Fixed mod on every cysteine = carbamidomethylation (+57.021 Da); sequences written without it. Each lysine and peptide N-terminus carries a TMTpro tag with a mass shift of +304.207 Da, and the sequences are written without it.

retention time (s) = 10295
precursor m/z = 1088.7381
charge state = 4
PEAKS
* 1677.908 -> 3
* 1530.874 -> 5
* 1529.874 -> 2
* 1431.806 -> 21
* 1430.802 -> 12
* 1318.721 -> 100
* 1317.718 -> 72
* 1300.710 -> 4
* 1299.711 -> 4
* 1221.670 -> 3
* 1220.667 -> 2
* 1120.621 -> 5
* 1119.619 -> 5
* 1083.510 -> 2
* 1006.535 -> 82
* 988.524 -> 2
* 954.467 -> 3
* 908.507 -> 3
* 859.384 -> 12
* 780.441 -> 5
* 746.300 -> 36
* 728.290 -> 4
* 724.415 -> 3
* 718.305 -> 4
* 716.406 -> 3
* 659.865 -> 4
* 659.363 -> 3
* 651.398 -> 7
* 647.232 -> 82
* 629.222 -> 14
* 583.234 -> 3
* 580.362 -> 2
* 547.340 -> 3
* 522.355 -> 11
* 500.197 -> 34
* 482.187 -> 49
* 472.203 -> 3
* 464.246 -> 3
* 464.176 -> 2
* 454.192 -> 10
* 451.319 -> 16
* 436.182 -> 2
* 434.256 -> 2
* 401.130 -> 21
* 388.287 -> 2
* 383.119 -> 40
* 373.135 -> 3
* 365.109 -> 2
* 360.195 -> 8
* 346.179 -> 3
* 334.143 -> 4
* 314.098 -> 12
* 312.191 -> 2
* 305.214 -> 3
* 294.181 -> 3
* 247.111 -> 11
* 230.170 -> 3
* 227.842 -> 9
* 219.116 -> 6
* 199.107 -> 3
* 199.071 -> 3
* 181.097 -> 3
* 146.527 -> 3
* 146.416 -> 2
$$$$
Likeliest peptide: ELHENVLDKELEENDS[Phospho]ENS[Phospho]EFEDDGSEK 0.90
Molecular formula: C158[13C]21H280N38[15N]6O76P2; Theoretical neutral mass: 4350.9400 Da; Precursor mass error: -3.8 ppm; Intensity explained: 5%; Backbone bonds with an ion: 9 of 27; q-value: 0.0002; Source protein: 17S U2 SnRNP complex component HTATSF1 (HTATSF1, O43719); Organism: Homo sapiens; Residues whose order the peaks leave open: H3-N5, V6-E10, L11-F21, G25-S26
Marked peaks: [(305.214, "tag ion"), (434.256, "b1"), (451.319, "y1"), (464.246, "b5^2"), (547.340, "b2"), (580.362, "y2"), (724.415, "y4"), (908.507, "b10^2"), (954.467, "y6"), (1083.510, "y7")]

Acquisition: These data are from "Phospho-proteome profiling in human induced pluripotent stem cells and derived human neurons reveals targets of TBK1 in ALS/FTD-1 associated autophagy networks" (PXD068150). The sample derives from Homo sapiens. Sample conditions: method: TMTpro 18-plex, Orbitrap HCD MS2. The protein sample was treated with trypsin for digestion. Fragmentation: HCD.